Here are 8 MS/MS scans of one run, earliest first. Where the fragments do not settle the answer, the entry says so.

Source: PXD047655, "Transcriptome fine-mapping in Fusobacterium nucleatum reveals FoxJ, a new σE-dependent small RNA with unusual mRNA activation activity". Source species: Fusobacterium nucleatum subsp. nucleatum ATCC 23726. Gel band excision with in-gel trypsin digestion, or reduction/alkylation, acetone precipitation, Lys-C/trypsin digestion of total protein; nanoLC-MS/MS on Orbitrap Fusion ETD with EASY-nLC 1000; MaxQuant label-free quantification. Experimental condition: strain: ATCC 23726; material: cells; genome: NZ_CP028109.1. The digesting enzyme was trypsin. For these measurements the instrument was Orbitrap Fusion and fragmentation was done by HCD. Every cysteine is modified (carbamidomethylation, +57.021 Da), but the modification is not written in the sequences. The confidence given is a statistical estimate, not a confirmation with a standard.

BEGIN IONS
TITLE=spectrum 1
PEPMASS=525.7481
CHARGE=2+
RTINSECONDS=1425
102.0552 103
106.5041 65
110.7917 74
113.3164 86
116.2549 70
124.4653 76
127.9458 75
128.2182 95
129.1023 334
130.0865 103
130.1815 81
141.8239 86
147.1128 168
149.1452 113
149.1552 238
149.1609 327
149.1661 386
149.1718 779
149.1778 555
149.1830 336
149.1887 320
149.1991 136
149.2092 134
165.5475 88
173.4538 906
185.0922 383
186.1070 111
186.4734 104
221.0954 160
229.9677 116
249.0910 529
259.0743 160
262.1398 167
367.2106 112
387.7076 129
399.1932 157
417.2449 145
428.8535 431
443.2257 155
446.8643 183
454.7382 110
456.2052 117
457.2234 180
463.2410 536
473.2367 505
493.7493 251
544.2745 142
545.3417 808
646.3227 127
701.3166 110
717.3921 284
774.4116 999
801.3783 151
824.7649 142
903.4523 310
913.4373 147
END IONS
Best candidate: M[Oxidation]EGGDLREK
Posterior probability: 99%
Other possibilities: none
PTMs: oxidation on M1; Precursor error: +0.5 ppm; Backbone bonds with an ion: 5 of 8; Source protein: Isoleucine--tRNA ligase (ileS, Q8RH47); Observed mass: 1049.482 Da
Ions assigned: 102.0552 imm E, 129.1023 y1-H2O, 130.0865 y1-NH3, 147.1128 y1, 249.0910 a2, 259.0743 b2-H2O, 387.7076 y7++, 443.2257 y8-H2O++, 493.7493 prec-CH4SO++, 545.3417 y4, 717.3921 y6, 774.4116 y7, 903.4523 y8

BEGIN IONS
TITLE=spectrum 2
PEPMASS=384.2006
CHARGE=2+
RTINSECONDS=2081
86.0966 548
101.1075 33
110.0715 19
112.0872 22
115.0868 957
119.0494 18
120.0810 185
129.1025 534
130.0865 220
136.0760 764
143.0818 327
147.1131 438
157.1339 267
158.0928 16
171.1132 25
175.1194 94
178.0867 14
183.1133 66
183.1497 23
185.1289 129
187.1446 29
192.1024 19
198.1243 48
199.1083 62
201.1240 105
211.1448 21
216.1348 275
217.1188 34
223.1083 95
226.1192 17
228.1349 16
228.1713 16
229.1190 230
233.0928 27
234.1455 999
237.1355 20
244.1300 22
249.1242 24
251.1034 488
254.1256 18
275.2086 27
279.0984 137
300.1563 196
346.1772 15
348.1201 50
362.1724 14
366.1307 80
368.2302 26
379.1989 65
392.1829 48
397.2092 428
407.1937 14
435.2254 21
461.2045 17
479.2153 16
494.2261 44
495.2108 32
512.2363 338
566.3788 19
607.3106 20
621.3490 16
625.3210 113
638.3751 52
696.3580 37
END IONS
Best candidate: AALDYSK
Posterior probability: 99%
Other possibilities: none
PTMs: none; Precursor error: +0.7 ppm; Backbone bonds with an ion: 6 of 6; Source protein: cysteine synthase (cysK, D5RBE8); Observed mass: 766.387 Da
Ions assigned: 86.0966 imm L/I, 101.1075 imm K, 115.0868 a2, 129.1025 y1-H2O, 130.0865 y1-NH3, 136.0760 imm Y, 143.0818 b2, 147.1131 y1, 157.1339 int AL-CO, 185.1289 int AL, 201.1240 int LD-CO, 216.1348 y2-H2O, 217.1188 y2-NH3, 223.1083 int YS-CO, 228.1713 a3, 229.1190 int LD, 233.0928 int YS-H2O, 234.1455 y2, 251.1034 int YS, 279.0984 int DY, 300.1563 int ALD, 348.1201 int DYS-H2O, 366.1307 int DYS, 379.1989 y3-H2O, 392.1829 int LDY, 397.2092 y3, 479.2153 int LDYS, 494.2261 y4-H2O, 495.2108 y4-NH3, 512.2363 y4, 607.3106 y5-H2O, 625.3210 y5, 696.3580 y6

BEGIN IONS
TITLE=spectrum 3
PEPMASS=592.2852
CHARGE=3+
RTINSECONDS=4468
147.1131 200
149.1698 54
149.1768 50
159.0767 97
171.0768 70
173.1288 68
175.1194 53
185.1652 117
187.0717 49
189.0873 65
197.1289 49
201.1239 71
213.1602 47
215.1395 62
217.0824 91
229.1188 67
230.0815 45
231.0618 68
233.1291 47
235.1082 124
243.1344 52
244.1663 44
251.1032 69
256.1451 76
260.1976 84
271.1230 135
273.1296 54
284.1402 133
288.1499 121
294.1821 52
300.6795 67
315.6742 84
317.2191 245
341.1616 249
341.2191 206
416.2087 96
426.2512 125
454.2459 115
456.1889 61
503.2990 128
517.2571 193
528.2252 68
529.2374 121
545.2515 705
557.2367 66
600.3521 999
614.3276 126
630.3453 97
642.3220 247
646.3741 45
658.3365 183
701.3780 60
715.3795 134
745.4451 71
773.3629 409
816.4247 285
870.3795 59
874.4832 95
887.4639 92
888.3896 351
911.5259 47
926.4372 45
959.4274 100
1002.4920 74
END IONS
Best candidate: MRQELDDATDPWGIK
Posterior probability: 99%
Other possibilities: none
PTMs: none; Precursor error: -1.0 ppm; Backbone bonds with an ion: 13 of 14; Source protein: SPFH/Band 7/PHB domain protein (HMPREF0397_1662, D5REM7); Observed mass: 1773.834 Da
Ions assigned: 147.1131 y1, 159.0767 int DA-CO, 187.0717 int DA, 189.0873 int TD-CO, 201.1239 int LD-CO, 215.1395 int EL-CO, 217.0824 int TD, 229.1188 int LD, 231.0618 int DD, 243.1344 int EL, 256.1451 int PW-CO, 260.1976 y2, 271.1230 b2-NH3, 273.1296 b4++, 284.1402 int PW, 288.1499 b2, 300.6795 y5++, 317.2191 y3, 341.1616 int PWG, 416.2087 b3, 454.2459 int PWGI, 456.1889 int DPWG, 503.2990 y4, 517.2571 a4, 528.2252 b4-NH3, 545.2515 b4, 600.3521 y5, 630.3453 a5, 658.3365 b5, 715.3795 y6, 773.3629 b6, 816.4247 y7, 870.3795 b7-H2O, 887.4639 y8, 888.3896 b7, 959.4274 b8, 1002.4920 y9

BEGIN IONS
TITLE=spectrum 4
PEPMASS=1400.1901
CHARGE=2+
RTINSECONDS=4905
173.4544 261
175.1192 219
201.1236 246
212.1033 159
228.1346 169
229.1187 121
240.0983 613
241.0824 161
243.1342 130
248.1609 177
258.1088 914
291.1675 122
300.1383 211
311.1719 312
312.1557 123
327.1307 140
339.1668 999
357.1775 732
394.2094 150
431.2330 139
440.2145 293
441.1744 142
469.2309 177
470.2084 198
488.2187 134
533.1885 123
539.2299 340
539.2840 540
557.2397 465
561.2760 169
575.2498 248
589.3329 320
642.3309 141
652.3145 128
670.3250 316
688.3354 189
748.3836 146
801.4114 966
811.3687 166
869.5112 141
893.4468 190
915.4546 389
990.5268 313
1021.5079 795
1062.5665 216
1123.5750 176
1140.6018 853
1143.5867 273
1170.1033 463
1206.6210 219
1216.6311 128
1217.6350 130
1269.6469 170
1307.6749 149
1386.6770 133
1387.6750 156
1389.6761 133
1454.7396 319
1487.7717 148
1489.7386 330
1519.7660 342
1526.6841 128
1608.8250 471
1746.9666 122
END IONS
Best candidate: EQVMSIVTDSTPLEEPKNPDNNITK
Posterior probability: 99%
Other possibilities: none
PTMs: none; Precursor error: +0.4 ppm; Backbone bonds with an ion: 12 of 24; Source protein: Tryptophan--tRNA ligase (trpS, D5RCA0); Observed mass: 2798.366 Da
Ions assigned: 201.1236 int SI, 212.1033 int NP, 228.1346 int QV, 240.0983 b2-H2O, 241.0824 b2-NH3, 243.1342 int LE, 248.1609 y2, 258.1088 b2, 327.1307 int NPD, 339.1668 b3-H2O, 357.1775 b3, 431.2330 int VMSI, 441.1744 int NPDN, 469.2309 int PLEE, 470.2084 b4-H2O, 488.2187 b4, 557.2397 b5-H2O, 575.2498 b5, 589.3329 y5, 670.3250 b6-H2O, 688.3354 b6, 801.4114 y7, 915.4546 y8, 1123.5750 y10-NH3, 1140.6018 y10, 1269.6469 y11, 1608.8250 y14

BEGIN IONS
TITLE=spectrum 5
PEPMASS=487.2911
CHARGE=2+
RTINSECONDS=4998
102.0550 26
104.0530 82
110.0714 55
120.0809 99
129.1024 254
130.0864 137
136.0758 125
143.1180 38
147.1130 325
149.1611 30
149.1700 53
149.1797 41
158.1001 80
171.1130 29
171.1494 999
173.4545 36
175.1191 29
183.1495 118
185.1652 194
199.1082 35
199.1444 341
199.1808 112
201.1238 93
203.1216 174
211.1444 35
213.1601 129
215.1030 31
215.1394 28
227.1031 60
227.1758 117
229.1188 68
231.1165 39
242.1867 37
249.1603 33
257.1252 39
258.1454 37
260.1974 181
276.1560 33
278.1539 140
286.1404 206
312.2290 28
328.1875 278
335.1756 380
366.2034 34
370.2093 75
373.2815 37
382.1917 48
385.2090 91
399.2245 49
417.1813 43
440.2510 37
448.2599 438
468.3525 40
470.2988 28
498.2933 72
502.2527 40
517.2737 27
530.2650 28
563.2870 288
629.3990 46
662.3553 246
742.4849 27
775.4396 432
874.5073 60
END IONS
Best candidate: VVLVDLGMK
Posterior probability: 99%
Other possibilities: none
PTMs: none; Precursor error: -0.1 ppm; Backbone bonds with an ion: 8 of 8; Source protein: Carbamoyl phosphate synthase small chain (carA, Q8RG87); Observed mass: 972.568 Da
Ions assigned: 104.0530 imm M, 129.1024 y1-H2O, 130.0864 y1-NH3, 143.1180 int LG-CO, 147.1130 y1, 171.1130 int LG, 171.1494 a2, 185.1652 int VL-CO, 199.1444 b2, 201.1238 int DL-CO, 213.1601 int VL, 215.1030 int VD, 229.1188 int DL, 278.1539 y2, 286.1404 int DLG, 312.2290 b3, 328.1875 int LVD, 335.1756 y3, 385.2090 int VDLG, 417.1813 int DLGM, 448.2599 y4, 563.2870 y5, 662.3553 y6, 775.4396 y7, 874.5073 y8

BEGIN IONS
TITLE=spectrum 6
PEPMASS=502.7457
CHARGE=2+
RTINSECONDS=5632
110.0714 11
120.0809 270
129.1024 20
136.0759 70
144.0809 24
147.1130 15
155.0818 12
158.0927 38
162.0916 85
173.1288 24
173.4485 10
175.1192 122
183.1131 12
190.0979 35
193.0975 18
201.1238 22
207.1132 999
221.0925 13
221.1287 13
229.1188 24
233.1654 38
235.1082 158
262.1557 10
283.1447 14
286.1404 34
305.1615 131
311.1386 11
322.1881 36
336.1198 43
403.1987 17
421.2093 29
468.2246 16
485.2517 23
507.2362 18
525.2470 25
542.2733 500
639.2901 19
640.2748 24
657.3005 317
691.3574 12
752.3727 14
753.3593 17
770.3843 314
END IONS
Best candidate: SFLDGYFR
Posterior probability: 99%
Other possibilities: none
PTMs: none; Precursor error: +0.5 ppm; Backbone bonds with an ion: 6 of 7; Source protein: Putative permease (yieG, D5RAC5); Observed mass: 1003.477 Da
Ions assigned: 120.0809 imm F, 136.0759 imm Y, 158.0927 y1-NH3, 175.1192 y1, 193.0975 int GY-CO, 201.1238 int LD-CO, 207.1132 a2, 221.0925 int GY, 229.1188 int LD, 235.1082 b2, 283.1447 int YF-CO, 286.1404 int LDG, 305.1615 y2-NH3, 311.1386 int YF, 322.1881 y2, 336.1198 int DGY, 468.2246 y3-NH3, 485.2517 y3, 525.2470 y4-NH3, 542.2733 y4, 639.2901 y5-H2O, 640.2748 y5-NH3, 657.3005 y5, 752.3727 y6-H2O, 753.3593 y6-NH3, 770.3843 y6

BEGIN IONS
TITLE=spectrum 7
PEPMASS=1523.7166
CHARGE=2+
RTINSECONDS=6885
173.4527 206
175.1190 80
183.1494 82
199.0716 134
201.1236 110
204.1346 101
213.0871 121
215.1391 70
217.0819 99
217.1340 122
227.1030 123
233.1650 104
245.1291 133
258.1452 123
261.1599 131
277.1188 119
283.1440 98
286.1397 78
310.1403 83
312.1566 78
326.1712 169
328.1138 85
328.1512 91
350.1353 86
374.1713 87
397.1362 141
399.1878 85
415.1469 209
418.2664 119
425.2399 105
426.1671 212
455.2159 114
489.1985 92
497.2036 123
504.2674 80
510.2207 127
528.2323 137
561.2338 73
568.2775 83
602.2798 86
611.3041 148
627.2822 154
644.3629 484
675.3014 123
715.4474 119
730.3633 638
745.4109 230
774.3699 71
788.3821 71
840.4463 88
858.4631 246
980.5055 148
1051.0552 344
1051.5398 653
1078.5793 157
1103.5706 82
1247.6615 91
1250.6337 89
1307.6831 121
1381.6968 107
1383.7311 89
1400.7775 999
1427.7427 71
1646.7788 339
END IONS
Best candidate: ESESIFLADWYVNNDEYLKPELDEK
Posterior probability: 60%
Other possibilities: none
Observed mass: 3045.419 Da
Ions assigned: 199.0716 b2-H2O, 217.0819 b2, 258.1452 y2-H2O, 328.1138 b3-H2O, 415.1469 b4-H2O, 455.2159 int PELD, 504.2674 y4, 528.2323 b5-H2O, 675.3014 b6-H2O, 730.3633 y6, 788.3821 b7-H2O, 840.4463 y7-H2O, 858.4631 y7

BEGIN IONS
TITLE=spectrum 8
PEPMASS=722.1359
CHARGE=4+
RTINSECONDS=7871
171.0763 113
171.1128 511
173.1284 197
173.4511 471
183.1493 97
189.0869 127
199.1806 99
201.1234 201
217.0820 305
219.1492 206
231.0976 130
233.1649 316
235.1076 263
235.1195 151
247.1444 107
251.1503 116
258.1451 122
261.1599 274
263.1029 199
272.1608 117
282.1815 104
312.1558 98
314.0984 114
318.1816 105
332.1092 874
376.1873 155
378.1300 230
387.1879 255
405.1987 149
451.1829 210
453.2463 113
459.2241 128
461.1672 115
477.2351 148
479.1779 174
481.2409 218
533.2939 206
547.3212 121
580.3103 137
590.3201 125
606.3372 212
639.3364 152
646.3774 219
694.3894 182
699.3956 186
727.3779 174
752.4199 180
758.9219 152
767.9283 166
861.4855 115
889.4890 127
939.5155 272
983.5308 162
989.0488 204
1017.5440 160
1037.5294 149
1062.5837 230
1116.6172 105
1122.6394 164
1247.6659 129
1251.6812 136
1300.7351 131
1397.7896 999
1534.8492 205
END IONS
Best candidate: AVTDDFLFVTEIHPALVEEILKEEK
Posterior probability: 99%
Other possibilities: none
PTMs: none; Precursor error: +1.2 ppm; Backbone bonds with an ion: 14 of 24; Source protein: peptidylprolyl isomerase (HMPREF0397_1431, D5RDZ6); Observed mass: 2884.514 Da
Ions assigned: 171.1128 b2, 258.1451 y2-H2O, 272.1608 b3, 282.1815 int PAL, 314.0984 int TDD-H2O, 332.1092 int TDD, 376.1873 int DFL, 378.1300 int DDF, 387.1879 b4, 405.1987 y3, 477.2351 int FVTE, 479.1779 int TDDF, 481.2409 int TEIH, 533.2939 y4, 639.3364 int PALVEE, 646.3774 y5, 699.3956 y12++, 758.9219 y13-H2O++, 767.9283 y13++, 939.5155 y16++, 989.0488 y17++, 1017.5440 y8, 1062.5837 y18++, 1116.6172 y9, 1300.7351 y11, 1397.7896 y12, 1534.8492 y13